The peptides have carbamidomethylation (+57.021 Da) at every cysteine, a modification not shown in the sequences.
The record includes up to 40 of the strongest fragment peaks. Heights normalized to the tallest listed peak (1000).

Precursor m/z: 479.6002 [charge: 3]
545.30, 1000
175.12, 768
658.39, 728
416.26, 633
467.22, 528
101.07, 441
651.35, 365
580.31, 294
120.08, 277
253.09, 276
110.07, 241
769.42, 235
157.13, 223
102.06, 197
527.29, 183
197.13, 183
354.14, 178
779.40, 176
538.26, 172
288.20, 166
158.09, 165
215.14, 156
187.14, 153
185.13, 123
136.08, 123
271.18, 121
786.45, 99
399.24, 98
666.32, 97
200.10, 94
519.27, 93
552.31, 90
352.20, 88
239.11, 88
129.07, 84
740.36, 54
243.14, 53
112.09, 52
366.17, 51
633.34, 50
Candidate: LTHDIAQLEQLR
Match probability: 75%
Runners-up: ITHDIAQLEQLR, probability 25%
The sequence fits with Ile and with Leu.
What each peak is (first sequence):
101.07,Q immonium
102.06,E immonium
110.07,H immonium
112.09,R-NH3 immonium
157.13,int(IA-CO)
158.09,y1-NH3
175.12,y1
185.13,int(IA)
187.14,a2
197.13,b2-H2O
200.10,int(AQ)
215.14,b2
239.11,int(TH)
243.14,int(LE)
253.09,int(HD)
271.18,y2-NH3
288.20,y2
352.20,b3
354.14,int(THD)
366.17,int(HDI)
399.24,y3-NH3
416.26,y3
467.22,b4
527.29,y4-H2O
545.30,y4
552.31,a5
580.31,b5
633.34,b6-H2O
651.35,b6
658.39,y5
769.42,y6-NH3
779.40,b7
786.45,y6

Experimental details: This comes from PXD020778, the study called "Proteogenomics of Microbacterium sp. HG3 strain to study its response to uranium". Source species: Microbacterium sp. The sample: strain: HG3. Enzyme used for proteolysis: trypsin. These spectra were measured on Q Exactive HF.